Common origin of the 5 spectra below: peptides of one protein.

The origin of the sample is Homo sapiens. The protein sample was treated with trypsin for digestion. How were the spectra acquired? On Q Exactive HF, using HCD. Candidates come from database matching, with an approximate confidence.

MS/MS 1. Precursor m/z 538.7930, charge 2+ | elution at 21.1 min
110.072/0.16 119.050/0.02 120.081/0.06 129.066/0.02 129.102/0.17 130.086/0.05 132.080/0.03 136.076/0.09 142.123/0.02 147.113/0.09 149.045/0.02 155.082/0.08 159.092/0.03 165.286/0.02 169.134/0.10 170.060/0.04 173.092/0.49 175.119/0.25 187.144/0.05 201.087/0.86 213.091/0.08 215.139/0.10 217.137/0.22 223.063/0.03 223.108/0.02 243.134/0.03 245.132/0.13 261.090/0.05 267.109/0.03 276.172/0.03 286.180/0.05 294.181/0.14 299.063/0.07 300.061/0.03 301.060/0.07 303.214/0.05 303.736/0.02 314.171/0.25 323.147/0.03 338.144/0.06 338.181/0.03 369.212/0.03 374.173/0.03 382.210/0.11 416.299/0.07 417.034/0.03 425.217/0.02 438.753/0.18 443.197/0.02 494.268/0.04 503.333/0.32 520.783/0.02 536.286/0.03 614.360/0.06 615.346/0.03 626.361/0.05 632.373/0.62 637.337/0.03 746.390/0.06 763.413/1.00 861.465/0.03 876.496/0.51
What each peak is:
175.119 y1 +R
303.214 y2 +K
416.299 y3 +I
503.333 y4 +S
632.373 y5 +E
763.413 y6 +M
382.210 y6(2+)
876.496 y7 +I
438.753 y7(2+)
201.087 b2 +AE
314.171 b3 +I
614.360 y5-18
615.346 y5-17
746.390 y6-17
494.268 y8-18(2+)
173.092 a2
215.139 int(EI-28)
217.137 int(IM-28)
243.134 int(EI)
245.132 int(IM)
261.090 int(ME)
374.173 int(EIM)
Putative peptide: AEIMESIKR, 99%

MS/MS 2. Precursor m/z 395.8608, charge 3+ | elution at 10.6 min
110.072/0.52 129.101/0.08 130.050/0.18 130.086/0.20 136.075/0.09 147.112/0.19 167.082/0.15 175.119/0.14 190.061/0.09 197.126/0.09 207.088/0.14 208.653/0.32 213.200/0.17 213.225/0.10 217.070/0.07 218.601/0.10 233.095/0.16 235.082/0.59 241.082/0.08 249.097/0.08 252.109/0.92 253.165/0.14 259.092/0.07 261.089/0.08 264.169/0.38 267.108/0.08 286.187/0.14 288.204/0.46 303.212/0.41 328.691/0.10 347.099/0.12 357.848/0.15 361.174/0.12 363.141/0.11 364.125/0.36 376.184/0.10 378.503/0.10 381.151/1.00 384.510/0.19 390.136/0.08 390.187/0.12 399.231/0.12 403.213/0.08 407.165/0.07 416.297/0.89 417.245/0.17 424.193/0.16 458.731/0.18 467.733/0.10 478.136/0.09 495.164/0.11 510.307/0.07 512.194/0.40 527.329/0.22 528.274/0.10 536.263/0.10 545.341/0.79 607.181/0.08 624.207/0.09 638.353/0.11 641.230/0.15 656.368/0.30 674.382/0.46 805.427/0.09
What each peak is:
147.112 y1 +K
303.212 y2 +R
416.297 y3 +I
208.653 y3(2+)
545.341 y4 +E
674.382 y5 +E
805.427 y6 +M
403.213 y6(2+)
467.733 y7(2+) +E
536.263 y8(2+) +H
357.848 y8(3+)
252.109 b2 +NH
381.151 b3 +E
512.194 b4 +M
641.230 b5 +E
129.101 y1-18
130.086 y1-17
286.187 y2-17
527.329 y4-18
264.169 y4-18(2+)
656.368 y5-18
328.691 y5-18(2+)
458.731 y7-18(2+)
235.082 b2-17
363.141 b3-18
364.125 b3-17
495.164 b4-17
624.207 b5-17
390.187 precursor-17(3+)
233.095 int(EM-28)
241.082 int(EE-18)
249.097 int(HE-18)
259.092 int(EE)
261.089 int(EM)
267.108 int(HE)
390.136 int(EME)
528.274 int(EEIR)
110.072 imm H
Putative peptide: NHEMEEIRK, 99%

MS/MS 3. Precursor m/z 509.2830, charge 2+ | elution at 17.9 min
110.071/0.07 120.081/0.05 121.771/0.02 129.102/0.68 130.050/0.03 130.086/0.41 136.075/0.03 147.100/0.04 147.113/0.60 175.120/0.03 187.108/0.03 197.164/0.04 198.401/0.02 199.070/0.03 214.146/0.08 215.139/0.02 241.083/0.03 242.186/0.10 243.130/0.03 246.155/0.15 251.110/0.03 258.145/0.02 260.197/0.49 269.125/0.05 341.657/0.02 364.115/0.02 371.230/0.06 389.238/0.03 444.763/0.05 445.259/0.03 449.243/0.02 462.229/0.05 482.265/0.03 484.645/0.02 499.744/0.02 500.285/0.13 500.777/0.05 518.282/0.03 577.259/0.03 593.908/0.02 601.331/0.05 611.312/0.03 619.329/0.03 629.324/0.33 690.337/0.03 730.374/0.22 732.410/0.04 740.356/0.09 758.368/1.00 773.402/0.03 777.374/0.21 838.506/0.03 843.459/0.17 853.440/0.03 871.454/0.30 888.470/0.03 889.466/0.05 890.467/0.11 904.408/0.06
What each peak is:
147.113 y1 +K
260.197 y2 +L
389.238 y3 +E
518.282 y4 +E
619.329 y5 +T
732.410 y6 +L
444.763 y7(2+) +R
500.285 b4
629.324 b5 +E
758.368 b6 +E
871.454 b7 +L
129.102 y1-18
130.086 y1-17
242.186 y2-18
371.230 y3-18
269.125 b2-17
611.312 b5-18
740.356 b6-18
853.440 b7-18
601.331 a5
730.374 a6
843.459 a7
215.139 int(LT)
Putative peptide: ERLTEELK, 99%

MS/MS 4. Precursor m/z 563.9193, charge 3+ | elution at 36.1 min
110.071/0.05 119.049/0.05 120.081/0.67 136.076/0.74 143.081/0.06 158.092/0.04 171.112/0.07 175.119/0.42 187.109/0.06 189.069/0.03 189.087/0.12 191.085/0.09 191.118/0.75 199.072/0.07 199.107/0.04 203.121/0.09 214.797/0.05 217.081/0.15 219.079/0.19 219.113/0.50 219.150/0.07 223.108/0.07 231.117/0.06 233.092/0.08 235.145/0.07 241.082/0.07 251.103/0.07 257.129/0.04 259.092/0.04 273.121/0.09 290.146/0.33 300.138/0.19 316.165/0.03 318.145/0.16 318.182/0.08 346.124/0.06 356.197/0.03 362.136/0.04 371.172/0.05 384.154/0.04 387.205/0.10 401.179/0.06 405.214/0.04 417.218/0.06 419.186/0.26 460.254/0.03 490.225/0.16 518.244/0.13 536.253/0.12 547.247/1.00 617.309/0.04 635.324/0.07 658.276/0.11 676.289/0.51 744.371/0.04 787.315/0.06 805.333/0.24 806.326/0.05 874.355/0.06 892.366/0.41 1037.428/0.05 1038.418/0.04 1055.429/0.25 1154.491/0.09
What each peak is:
175.119 y1 +R
290.146 y2 +D
419.186 y3 +E
490.225 y4 +A
547.247 y5 +G
676.289 y6 +E
805.333 y7 +E
892.366 y8 +S
1055.429 y9 +Y
1154.491 y10 +V
219.113 b2 +AF
318.182 b3 +V
405.214 b4 +S
536.253 b5 +M
635.324 b6 +V
158.092 y1-17
273.121 y2-17
401.179 y3-18
658.276 y6-18
787.315 y7-18
874.355 y8-18
387.205 b4-18
518.244 b5-18
617.309 b6-18
191.118 a2
187.109 int(VS)
189.087 int(SE-28)
191.085 int(SM-28)
199.072 int(SE-18)
203.121 int(MV-28)
217.081 int(SE)
219.079 int(SM)
223.108 int(YS-28)
231.117 int(MV)
233.092 int(YS-18)
241.082 int(EE-18)
251.103 int(YS)
259.092 int(EE)
300.138 int(VSM-18)
318.145 int(VSM)
346.124 int(SEE)
417.218 int(VSMV)
120.081 imm F
136.076 imm Y
Putative peptide: AFVSMVYSEEGAEDR, 99%

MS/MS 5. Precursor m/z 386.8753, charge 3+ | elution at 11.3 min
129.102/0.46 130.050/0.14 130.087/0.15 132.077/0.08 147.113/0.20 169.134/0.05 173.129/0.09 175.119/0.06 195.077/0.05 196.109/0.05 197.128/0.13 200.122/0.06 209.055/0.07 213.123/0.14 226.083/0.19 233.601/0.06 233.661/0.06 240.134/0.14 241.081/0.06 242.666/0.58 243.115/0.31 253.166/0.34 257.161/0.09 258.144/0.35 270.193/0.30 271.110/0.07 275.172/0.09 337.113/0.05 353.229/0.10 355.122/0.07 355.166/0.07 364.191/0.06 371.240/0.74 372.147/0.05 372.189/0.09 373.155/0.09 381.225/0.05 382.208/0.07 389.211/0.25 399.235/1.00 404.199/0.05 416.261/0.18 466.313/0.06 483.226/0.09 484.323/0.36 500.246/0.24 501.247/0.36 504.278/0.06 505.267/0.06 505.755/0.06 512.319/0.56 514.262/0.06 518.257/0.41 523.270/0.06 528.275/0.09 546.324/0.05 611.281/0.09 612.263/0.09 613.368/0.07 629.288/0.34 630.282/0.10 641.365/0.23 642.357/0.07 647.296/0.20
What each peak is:
147.113 y1 +K
275.172 y2 +Q
389.211 y3 +N
518.257 y4 +E
647.296 y5 +E
523.270 y8(2+) +REI
270.193 b2 +LR
399.235 b3 +E
200.122 b3(2+)
512.319 b4 +I
641.365 b5 +E
129.102 y1-18
130.087 y1-17
257.161 y2-18
258.144 y2-17
372.189 y3-17
500.246 y4-18
629.288 y5-18
514.262 y8-18(2+)
253.166 b2-17
381.225 b3-18
382.208 b3-17
371.240 a3
484.323 a4
613.368 a5
528.275 int(REIE)
Putative peptide: LREIEENQK, 99%

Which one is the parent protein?
Structural maintenance of chromosomes protein 1A (SMC1A, Q14683).

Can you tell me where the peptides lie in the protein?
AFVSMVYSEEGAEDR (78-92), LREIEENQK (425-433), AEIMESIKR (501-509), ERLTEELK (679-686), NHEMEEIRK (888-896).

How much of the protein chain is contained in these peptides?
Residues covered: 50; residues in the protein: 1233; coverage: 4%.